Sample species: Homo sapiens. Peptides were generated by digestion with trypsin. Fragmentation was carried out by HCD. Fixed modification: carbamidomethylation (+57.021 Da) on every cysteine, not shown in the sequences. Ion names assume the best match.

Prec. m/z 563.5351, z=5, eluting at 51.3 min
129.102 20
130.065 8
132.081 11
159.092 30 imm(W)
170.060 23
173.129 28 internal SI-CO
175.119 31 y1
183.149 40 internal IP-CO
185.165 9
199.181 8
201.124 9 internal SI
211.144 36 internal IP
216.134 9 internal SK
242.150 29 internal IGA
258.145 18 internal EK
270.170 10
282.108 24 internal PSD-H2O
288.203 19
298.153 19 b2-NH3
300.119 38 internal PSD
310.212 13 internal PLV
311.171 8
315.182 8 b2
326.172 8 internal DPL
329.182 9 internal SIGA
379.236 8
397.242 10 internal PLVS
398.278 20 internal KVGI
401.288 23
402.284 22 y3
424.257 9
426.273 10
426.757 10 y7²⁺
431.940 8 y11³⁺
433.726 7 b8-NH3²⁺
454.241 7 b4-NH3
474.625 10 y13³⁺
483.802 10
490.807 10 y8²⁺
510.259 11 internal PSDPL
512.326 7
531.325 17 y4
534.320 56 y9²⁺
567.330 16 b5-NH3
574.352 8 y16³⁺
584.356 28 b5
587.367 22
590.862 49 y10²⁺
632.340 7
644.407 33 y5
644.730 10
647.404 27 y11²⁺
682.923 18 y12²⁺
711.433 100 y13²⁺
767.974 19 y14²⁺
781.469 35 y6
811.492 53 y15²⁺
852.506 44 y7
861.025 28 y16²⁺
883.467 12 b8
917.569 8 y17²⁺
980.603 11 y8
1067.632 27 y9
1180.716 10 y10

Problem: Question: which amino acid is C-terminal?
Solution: It is arginine (R).

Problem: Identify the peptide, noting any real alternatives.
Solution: WKVGIPSDPLVSIGALISKAHLEKVR (confident)

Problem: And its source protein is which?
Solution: 2-aminomuconic semialdehyde dehydrogenase (ALDH8A1, Q9H2A2), residues 314 to 339.

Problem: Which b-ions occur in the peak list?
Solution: b2, b5 and b8.

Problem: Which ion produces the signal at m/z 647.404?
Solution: The ion y11²⁺ accounts for m/z 647.404: the last 11 residues (LISKAHLEKVR), charge 2+.

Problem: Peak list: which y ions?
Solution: y1, y3, y4, y5, y6, y7, y8, y9, y10, y11, y12, y13, y14, y15, y16 and y17.